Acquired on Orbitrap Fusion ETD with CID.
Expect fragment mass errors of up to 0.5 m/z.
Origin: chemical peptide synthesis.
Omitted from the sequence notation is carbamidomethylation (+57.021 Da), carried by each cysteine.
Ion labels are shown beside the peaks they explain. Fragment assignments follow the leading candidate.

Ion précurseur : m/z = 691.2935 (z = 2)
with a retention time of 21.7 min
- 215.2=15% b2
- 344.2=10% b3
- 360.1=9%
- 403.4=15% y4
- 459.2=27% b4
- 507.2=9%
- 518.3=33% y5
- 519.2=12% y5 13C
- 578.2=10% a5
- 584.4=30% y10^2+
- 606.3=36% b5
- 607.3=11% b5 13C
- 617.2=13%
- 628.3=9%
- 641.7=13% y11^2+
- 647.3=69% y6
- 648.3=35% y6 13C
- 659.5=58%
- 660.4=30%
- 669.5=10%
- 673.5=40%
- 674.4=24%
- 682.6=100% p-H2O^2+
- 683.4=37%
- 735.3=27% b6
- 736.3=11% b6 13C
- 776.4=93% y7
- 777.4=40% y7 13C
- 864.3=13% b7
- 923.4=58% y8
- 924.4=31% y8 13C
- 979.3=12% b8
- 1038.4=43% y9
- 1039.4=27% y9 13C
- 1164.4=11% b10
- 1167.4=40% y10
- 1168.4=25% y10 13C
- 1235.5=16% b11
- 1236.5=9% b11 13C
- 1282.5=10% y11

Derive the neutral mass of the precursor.
Neutral mass: 1380.572 Da; formula: (m/z − 1.00728) × 2.

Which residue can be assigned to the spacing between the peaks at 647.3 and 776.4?
The observed gap, 129.1, agrees with the residue mass of glutamate (E), 129.0.

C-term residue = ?
Lysine, i.e. K.

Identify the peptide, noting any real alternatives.
1) VDEDFEEDNAAK	0.99